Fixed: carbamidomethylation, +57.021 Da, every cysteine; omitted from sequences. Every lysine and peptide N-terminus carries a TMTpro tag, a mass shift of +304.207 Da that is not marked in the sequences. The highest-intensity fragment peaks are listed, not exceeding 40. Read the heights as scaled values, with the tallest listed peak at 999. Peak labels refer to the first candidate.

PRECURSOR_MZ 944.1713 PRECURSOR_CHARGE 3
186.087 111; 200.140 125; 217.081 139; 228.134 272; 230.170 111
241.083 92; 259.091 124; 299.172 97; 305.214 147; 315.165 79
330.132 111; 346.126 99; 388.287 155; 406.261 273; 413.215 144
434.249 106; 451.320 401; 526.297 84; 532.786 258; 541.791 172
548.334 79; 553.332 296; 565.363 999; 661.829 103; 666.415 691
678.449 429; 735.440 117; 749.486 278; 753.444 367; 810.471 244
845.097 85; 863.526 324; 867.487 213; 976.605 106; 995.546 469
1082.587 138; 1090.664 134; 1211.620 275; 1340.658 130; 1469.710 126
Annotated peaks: 186.087 is int GQ, 200.140 is int IN-CO, 217.081 is int SE, 228.134 is int IN, 241.083 is int EE-H2O, 259.091 is int EE, 299.172 is int LNA, 305.214 is tag ion, 315.165 is int SIN, 330.132 is int EEA, 346.126 is int SEE, 406.261 is b1, 413.215 is int NLNA, 451.320 is y1, 548.334 is y2-NH3, 553.332 is b2, 565.363 is y2, 666.415 is b3, 678.449 is y3, 735.440 is b4-H2O, 749.486 is y4, 753.444 is b4, 810.471 is b5, 863.526 is y5, 867.487 is b6, 976.605 is y6, 995.546 is b7, 1082.587 is b8, 1090.664 is y7, 1211.620 is b9, 1340.658 is b10, 1469.710 is b11
Ranked matches:
1. TFLSGGQSEEEASINLNAINK - 0.99
Mods: only the fixed ones
Chemical formula: C110[13C]14H202N28[15N]4O42
Monoisotopic mass: 2829.5005 Da
Error: -3.0 ppm
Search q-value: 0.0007
Protein match: Fructose-bisphosphate aldolase A (ALDOA, P04075)
Species: Homo sapiens
Precursor neutral mass: 2829.492 Da
Cleavage: one end was not made by the enzyme
Residues whose order the peaks leave open: A12-I14

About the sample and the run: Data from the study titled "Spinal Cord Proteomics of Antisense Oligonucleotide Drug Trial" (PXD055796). The biological source of the sample is Homo sapiens. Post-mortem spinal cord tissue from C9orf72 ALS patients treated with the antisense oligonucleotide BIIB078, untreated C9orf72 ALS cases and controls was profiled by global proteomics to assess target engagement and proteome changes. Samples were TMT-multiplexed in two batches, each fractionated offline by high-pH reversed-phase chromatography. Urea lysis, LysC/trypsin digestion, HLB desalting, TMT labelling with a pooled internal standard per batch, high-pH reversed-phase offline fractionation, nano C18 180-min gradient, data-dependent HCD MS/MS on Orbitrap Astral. The digestion used trypsin. Instrument: Orbitrap Astral (fragmentation by HCD).